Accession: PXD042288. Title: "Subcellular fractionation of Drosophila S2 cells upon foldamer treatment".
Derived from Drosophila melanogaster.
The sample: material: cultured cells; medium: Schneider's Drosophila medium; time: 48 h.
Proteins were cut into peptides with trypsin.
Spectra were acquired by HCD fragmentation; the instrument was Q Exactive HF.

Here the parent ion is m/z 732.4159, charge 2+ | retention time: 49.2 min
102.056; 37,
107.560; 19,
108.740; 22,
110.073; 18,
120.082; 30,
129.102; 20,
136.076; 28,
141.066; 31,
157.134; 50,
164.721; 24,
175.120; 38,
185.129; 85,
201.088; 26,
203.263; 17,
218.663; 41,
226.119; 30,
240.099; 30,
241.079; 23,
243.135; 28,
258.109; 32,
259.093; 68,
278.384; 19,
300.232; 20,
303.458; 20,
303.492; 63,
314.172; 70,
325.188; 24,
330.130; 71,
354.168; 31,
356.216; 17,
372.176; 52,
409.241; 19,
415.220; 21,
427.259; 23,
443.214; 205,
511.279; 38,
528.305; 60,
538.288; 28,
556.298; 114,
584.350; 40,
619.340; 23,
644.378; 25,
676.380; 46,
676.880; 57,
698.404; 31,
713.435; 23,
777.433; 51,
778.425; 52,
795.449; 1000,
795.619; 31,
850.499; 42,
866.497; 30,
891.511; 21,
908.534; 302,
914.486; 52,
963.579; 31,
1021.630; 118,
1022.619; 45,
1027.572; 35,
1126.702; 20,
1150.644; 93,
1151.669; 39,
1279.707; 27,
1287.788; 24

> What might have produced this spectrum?
- LAEEILPNGPVGVR	very strong, 99%

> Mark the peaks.
795.45 = y8, 908.53 = y9, 443.21 = b4, 1021.63 = y10, 556.30 = b5, 185.13 = b2, 330.13 = AEE internal, 314.17 = b3, 259.09 = EE internal, 528.31 = a5, 372.18 = EEI internal, 778.43 = y8-NH3, 157.13 = a2, 584.35 = y6, 175.12 = y1, 102.06 = Imm-E, 354.17 = EEI-H2O internal, 698.40 = y7, 538.29 = b5-H2O, 243.14 = EI internal, 1279.71 = y12, 201.09 = AE internal, 325.19 = LPN internal, 891.51 = y9-NH3, 415.22 = a4, 356.22 = EIL internal